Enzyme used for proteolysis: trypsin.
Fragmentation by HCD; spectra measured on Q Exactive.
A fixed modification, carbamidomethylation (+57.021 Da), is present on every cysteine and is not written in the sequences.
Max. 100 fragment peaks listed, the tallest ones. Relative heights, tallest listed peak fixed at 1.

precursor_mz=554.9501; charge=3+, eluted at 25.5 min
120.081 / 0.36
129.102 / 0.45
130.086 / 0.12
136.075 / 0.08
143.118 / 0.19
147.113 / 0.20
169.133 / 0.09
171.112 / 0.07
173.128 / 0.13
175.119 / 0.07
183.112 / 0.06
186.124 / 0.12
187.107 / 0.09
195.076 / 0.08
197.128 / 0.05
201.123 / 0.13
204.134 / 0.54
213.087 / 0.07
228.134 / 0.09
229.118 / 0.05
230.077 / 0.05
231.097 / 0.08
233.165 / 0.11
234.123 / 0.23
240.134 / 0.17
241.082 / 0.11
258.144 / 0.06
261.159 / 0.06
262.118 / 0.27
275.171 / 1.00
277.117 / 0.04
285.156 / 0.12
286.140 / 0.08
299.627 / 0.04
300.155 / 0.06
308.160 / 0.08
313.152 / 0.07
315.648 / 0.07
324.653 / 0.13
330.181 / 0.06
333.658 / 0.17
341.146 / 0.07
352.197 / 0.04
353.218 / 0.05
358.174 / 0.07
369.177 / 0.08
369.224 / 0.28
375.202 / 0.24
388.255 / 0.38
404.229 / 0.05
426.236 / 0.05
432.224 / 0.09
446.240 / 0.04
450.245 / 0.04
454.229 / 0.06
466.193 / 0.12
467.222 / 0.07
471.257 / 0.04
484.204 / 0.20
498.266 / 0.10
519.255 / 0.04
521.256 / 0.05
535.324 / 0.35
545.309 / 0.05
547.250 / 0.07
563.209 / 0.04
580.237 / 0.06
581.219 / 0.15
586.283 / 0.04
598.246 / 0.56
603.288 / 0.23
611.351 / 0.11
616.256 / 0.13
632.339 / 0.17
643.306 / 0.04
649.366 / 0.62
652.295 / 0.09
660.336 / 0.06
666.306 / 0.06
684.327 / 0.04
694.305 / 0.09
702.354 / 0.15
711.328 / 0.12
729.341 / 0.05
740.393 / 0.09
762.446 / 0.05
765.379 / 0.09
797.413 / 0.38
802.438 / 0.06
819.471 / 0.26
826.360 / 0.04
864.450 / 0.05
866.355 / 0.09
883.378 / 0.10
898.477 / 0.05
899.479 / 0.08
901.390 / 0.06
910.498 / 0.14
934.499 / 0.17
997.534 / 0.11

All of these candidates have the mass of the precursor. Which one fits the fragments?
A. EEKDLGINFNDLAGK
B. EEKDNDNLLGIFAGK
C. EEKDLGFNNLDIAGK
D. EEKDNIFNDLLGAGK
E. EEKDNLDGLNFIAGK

E
Looking at matched b and y ions, we get 4 for A, 6 for B, 5 for C, 6 for D and 12 for E.

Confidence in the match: 99%
Marked peaks: 120.081 imm(F), 129.102 y1-H2O, 130.086 y1-NH3, 143.118 internal GL-CO, 147.113 y1, 171.112 internal GL, 186.124 y2-H2O, 187.107 y2-NH3, 201.123 internal LD-CO, 204.134 y2, 228.134 internal NL, 229.118 internal LD, 230.077 internal DN, 231.097 a2, 233.165 internal FI-CO, 234.123 internal NF-CO, 241.082 b2-H2O, 258.144 y3-NH3, 261.159 internal FI, 262.118 internal NF, 275.171 y3, 285.156 internal GLN, 286.140 internal LDG, 299.627 b5-H2O++, 358.174 internal KDN, 369.177 b3-H2O, 375.202 internal LNF, 388.255 y4, 432.224 internal GLNF, 446.240 internal NFIA, 471.257 internal KDNL, 484.204 b4-H2O, 535.324 y5, 598.246 b5-H2O, 616.256 b5, 632.339 y6-NH3, 649.366 y6, 711.328 b6-H2O, 729.341 b6, 762.446 y7, 802.438 y8-NH3, 819.471 y8, 826.360 b7-H2O, 883.378 b8-H2O, 901.390 b8, 934.499 y9